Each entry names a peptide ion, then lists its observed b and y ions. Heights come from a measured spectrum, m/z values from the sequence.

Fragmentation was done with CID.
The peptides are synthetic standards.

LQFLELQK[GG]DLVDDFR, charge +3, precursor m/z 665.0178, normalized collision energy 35
242.1499 : 0.07 b2+
322.1874 : 0.04 y2+
389.2183 : 0.04 b3+
437.2143 : 0.03 y3+
502.3024 : 0.02 b4+
552.2413 : 0.12 y4+
561.2829 : 0.06 y8++
615.3299 : 0.06 b9++
625.3122 : 0.02 y9++
631.3450 : 0.04 b5+
651.3097 : 0.12 y5+
681.8542 : 0.07 y10++
721.4061 : 0.02 b11++
744.4291 : 0.03 b6+
746.3755 : 0.04 y11++
764.3937 : 0.03 y6+
802.9175 : 0.08 y12++
836.4330 : 0.01 b13++
872.4876 : 0.03 b7+
876.4518 : 1.00 y13++
879.4207 : 0.04 y7+
940.4811 : 0.02 y14++

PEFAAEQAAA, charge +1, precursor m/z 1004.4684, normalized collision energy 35
374.1711 : 0.07 b3+
445.2082 : 0.05 b4+
489.2303 : 0.02 y5+
516.2453 : 0.13 b5+
631.3046 : 0.01 y7+
645.2878 : 0.31 b6+
773.3464 : 0.40 b7+
778.3730 : 0.06 y8+
844.3835 : 0.92 b8+
915.4207 : 1.00 b9+

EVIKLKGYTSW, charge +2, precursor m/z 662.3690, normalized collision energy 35
205.0972 : 0.54 y1+
229.1183 : 0.25 b2+
292.1292 : 0.46 y2+
342.2024 : 0.12 b3+
371.1819 : 0.04 y6++
393.1768 : 0.12 y3+
470.2973 : 0.17 b4+
491.7715 : 0.38 y8++
516.8080 : 0.08 b9++
548.3135 : 0.83 y9++
556.2402 : 0.08 y4+
560.3240 : 1.00 b10++
583.3813 : 0.38 b5+
597.8477 : 0.29 y10++
613.2617 : 0.21 y5+
711.4763 : 0.29 b6+
741.3566 : 0.67 y6+
768.4978 : 0.08 b7+
854.4407 : 0.96 y7+
931.5612 : 0.25 b8+
982.5356 : 0.67 y8+
1032.6088 : 0.38 b9+
1095.6198 : 0.29 y9+
1119.6409 : 0.50 b10+

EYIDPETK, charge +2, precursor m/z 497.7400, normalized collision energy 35
147.1128 : 0.01 y1+
248.1605 : 0.04 y2+
293.1132 : 0.03 b2+
351.6871 : 0.14 y6++
377.2031 : 0.02 y3+
406.1973 : 0.03 b3+
433.2187 : 0.02 y7++
474.2558 : 1.00 y4+
521.2242 : 0.02 b4+
589.2828 : 0.67 y5+
702.3668 : 0.12 y6+
747.3196 : 0.01 b6+
848.3672 : 0.02 b7+

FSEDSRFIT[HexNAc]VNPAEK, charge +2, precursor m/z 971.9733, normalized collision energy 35
276.1554 : 0.02 y2+
347.1925 : 0.04 y3+
444.2453 : 0.84 y4+
479.1772 : 0.04 b4+
558.2882 : 0.61 y5+
566.2093 : 0.01 b5+
657.3566 : 0.13 y6+
689.3723 : 0.27 y10++
722.3104 : 0.15 b6+
732.8883 : 1.00 y11++
790.4017 : 0.12 y12++
798.8807 : 0.01 b12++
854.9230 : 0.04 y13++
898.9205 : 0.04 b14++
961.4836 : 0.06 y7+
982.4629 : 0.54 b8+
1074.5677 : 0.02 y8+
1221.6361 : 0.06 y9+
1286.5900 : 0.06 b9+
1377.7373 : 0.03 y10+
1385.6583 : 0.22 b10+
1464.7693 : 0.48 y11+
1499.7013 : 0.63 b11+
1596.7540 : 0.01 b12+
1667.7911 : 0.20 b13+
1796.8337 : 0.18 b14+

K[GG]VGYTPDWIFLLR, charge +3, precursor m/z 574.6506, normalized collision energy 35
175.1190 : 0.01 y1+
274.6814 : 0.02 y4++
288.2030 : 0.09 y2+
331.2234 : 0.05 y5++
342.2136 : 0.04 b2+
399.2350 : 0.04 b3+
401.2871 : 0.17 y3+
424.2631 : 0.11 y6++
438.2165 : 0.03 b7++
481.7766 : 0.01 y7++
530.3029 : 0.26 y8++
531.2562 : 0.35 b8++
548.3555 : 1.00 y4+
562.2984 : 0.20 b4+
587.7982 : 0.30 b9++
661.4396 : 0.35 y5+
662.3585 : 0.08 y10++
663.3461 : 0.17 b5+
690.8691 : 0.07 y11++
717.8745 : 0.08 b11++
760.3988 : 0.02 b6+
774.4165 : 0.10 b12++
847.5189 : 0.04 y6+
875.4258 : 0.08 b7+
962.5458 : 0.04 y7+
1059.5986 : 0.01 y8+
1061.5051 : 0.06 b8+

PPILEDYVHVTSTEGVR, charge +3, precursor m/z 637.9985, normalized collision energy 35
308.1969 : 0.02 b3+
331.2088 : 0.05 y3+
421.2809 : 0.03 b4+
460.2514 : 0.03 y4+
493.2567 : 0.27 y9++
532.7742 : 1.00 b9++
542.7909 : 0.02 y10++
550.3235 : 0.05 b5+
561.2991 : 0.08 y5+
582.3084 : 0.33 b10++
624.3226 : 0.25 y11++
648.3311 : 0.16 y6+
665.3505 : 0.18 b6+
676.3483 : 0.02 b12++
681.8361 : 0.05 y12++
726.8721 : 0.01 b13++
746.3574 : 0.08 y13++
749.3788 : 0.82 y7+
791.3934 : 0.06 b14++
802.8994 : 0.22 y14++
819.9041 : 0.05 b15++
828.4138 : 0.06 b7+
848.4472 : 0.42 y8+
859.4414 : 0.14 y15++
869.4384 : 0.03 b16++
907.9678 : 0.31 y16++
927.4822 : 0.40 b8+
985.5061 : 0.08 y9+
1064.5411 : 0.05 b9+

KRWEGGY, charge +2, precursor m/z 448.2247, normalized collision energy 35
182.0812 : 1.00 y1+
239.1026 : 0.40 y2+
285.2033 : 0.22 b2+
296.1241 : 0.18 y3+
300.6663 : 0.05 b4++
329.1770 : 0.11 b5++
357.6877 : 0.27 b6++
425.1667 : 0.49 y4+
471.2827 : 0.07 b3+
600.3253 : 0.56 b4+
611.2460 : 0.18 y5+
657.3467 : 0.31 b5+
714.3682 : 0.45 b6+
767.3471 : 0.42 y6+

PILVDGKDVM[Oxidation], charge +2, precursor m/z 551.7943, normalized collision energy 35
166.0532 : 0.03 y1+
211.1441 : 0.28 b2+
265.1216 : 0.03 y2+
324.2282 : 0.31 b3+
380.1486 : 0.01 y3+
419.7371 : 0.02 b8++
423.2966 : 0.15 b4+
446.7259 : 0.02 y8++
469.2713 : 0.03 b9++
503.2679 : 0.03 y9++
508.2436 : 0.11 y4+
538.3235 : 0.13 b5+
565.2650 : 0.25 y5+
680.2920 : 0.56 y6+
723.4399 : 0.03 b7+
779.3604 : 0.56 y7+
838.4669 : 0.04 b8+
892.4445 : 1.00 y8+
937.5353 : 0.16 b9+
1005.5285 : 0.05 y9+

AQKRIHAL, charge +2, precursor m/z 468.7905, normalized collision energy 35
200.1030 : 0.04 b2+
203.1390 : 0.05 y2+
340.1979 : 0.05 y3+
367.7246 : 0.64 b6++
369.2427 : 0.08 y6++
403.2432 : 1.00 b7++
433.2720 : 0.05 y7++
453.2820 : 0.03 y4+
484.2990 : 0.04 b4+
597.3831 : 0.06 b5+
609.3831 : 0.07 y5+
734.4420 : 0.13 b6+
737.4781 : 0.13 y6+

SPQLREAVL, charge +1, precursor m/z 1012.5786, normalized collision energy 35
313.1506 : 0.01 b3+
426.2347 : 0.09 b4+
582.3358 : 0.33 b5+
587.3511 : 0.11 y5+
700.4352 : 0.21 y6+
711.3784 : 0.22 b6+
782.4155 : 0.28 b7+
828.4938 : 0.21 y7+
881.4839 : 1.00 b8+
925.5466 : 0.06 y8+

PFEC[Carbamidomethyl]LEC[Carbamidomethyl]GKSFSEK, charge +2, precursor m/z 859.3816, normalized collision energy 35
245.1284 : 0.04 b2+
276.1554 : 0.04 y2+
363.1874 : 0.20 y3+
374.1711 : 0.32 b3+
391.7058 : 0.04 y7++
471.7211 : 0.03 y8++
510.2558 : 0.19 y4+
534.2017 : 0.26 b4+
536.2424 : 0.03 y9++
561.2413 : 0.03 b9++
592.7844 : 0.02 y10++
597.2878 : 0.71 y5+
604.7574 : 0.03 b10++
647.2858 : 0.20 b5+
672.7997 : 0.23 y11++
678.2916 : 0.04 b11++
721.8076 : 0.03 b12++
725.3828 : 0.14 y6+
737.3210 : 0.76 y12++
776.3284 : 0.52 b6+
782.4043 : 0.56 y7+
786.3289 : 0.20 b13++
810.8553 : 0.62 y13++
936.3590 : 0.25 b7+
942.4349 : 1.00 y8+
993.3805 : 0.11 b8+
1071.4775 : 0.92 y9+
1121.4755 : 0.53 b9+
1184.5616 : 0.40 y10+
1208.5074 : 0.16 b10+
1344.5923 : 0.62 y11+
1355.5759 : 0.25 b11+
1442.6079 : 0.18 b12+
1473.6349 : 0.28 y12+
1571.6505 : 0.19 b13+
1620.7032 : 0.03 y13+

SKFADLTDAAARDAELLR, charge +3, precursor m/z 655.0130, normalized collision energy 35
201.1472 : 0.01 y3++
216.1343 : 0.06 b2+
288.2030 : 0.01 y2+
363.2027 : 0.04 b3+
401.2871 : 0.04 y3+
434.2398 : 0.02 b4+
475.2349 : 0.04 b9++
507.7882 : 0.02 y9++
510.7535 : 0.02 b10++
530.3297 : 0.03 y4+
543.3067 : 0.20 y10++
546.2720 : 0.02 b11++
549.2667 : 0.05 b5+
600.8202 : 0.03 y11++
601.3668 : 0.06 y5+
624.3226 : 0.06 b12++
662.3508 : 0.02 b6+
681.8361 : 0.02 b13++
707.8860 : 0.16 y13++
716.3937 : 0.01 y6+
717.3546 : 0.05 b14++
763.3985 : 0.01 b7+
765.3995 : 0.16 y14++
781.8759 : 0.03 b15++
800.9181 : 0.35 y15++
838.4179 : 0.03 b16++
872.4948 : 0.03 y7+
874.4523 : 1.00 y16++
878.4254 : 0.05 b8+
894.9600 : 0.03 b17++
943.5320 : 0.01 y8+
1020.4996 : 0.02 b10+